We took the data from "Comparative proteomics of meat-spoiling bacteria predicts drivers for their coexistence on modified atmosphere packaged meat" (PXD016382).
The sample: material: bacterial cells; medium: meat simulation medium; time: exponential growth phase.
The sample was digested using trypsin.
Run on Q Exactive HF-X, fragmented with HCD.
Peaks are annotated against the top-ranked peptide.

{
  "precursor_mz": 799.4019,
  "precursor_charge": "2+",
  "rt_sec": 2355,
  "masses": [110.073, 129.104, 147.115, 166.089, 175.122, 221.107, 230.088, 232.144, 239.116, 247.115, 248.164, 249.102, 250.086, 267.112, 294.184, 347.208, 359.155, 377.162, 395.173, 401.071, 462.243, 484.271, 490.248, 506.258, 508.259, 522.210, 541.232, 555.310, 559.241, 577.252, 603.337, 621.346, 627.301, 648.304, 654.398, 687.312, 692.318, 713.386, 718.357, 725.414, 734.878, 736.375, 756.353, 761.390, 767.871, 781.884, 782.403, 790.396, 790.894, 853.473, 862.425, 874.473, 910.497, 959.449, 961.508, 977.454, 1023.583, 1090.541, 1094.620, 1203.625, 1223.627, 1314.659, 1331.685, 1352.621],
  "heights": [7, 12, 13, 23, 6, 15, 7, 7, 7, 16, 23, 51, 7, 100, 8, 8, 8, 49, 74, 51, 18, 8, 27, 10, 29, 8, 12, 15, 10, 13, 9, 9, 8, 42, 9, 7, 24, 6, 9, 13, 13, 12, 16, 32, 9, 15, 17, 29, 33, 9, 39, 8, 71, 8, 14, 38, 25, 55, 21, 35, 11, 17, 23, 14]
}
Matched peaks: 147.115 = y1+ | 248.164 = y2+ | 506.258 = y4+ | 692.318 = y6+ | 862.425 = y8+ | 977.454 = y9+ | 1090.541 = y10+ | 1203.625 = y11+ | 1331.685 = y12+ | 734.878 = y13++ | 267.112 = b2+ | 395.173 = b3+ | 508.259 = b4+ | 621.346 = b5+ | 736.375 = b6+ | 129.104 = y1-H2O+ | 959.449 = y9-H2O+ | 1314.659 = y12-NH3+ | 249.102 = b2-H2O+ | 377.162 = b3-H2O+ | 490.248 = b4-H2O+ | 603.337 = b5-H2O+ | 718.357 = b6-H2O+ | 239.116 = a2+ | 790.396 = precursor-H2O++ | 790.894 = precursor-NH3++ | 110.073 = Imm-H
Top candidate: EHQIIDGLGEEETK - 99%
Modifications: none
Molecular formula: C67H108N18O27
Calculated mass: 1596.7631 Da
Precursor error: +16.3 ppm
Share of listed intensity explained: 56%
Bonds covered: 10 of 13
Source protein: Polyribonucleotide nucleotidyltransferase (pnp, A0A1D2KHP7)
Protein positions: 365-378
Protein's organism: Brochothrix thermosphacta
Neutral mass: 1596.789 Da
Probable second peptide in the scan: VM[Oxidation]EDM[Oxidation]SIIGETEGR (2+), giving 175.122 = y1+ | 232.144 = y2+ | 247.115 = b2+ | 648.304 = y6+ | 761.390 = y7+ | 874.473 = y8+ | 961.508 = y9+ | 1352.621 = y12+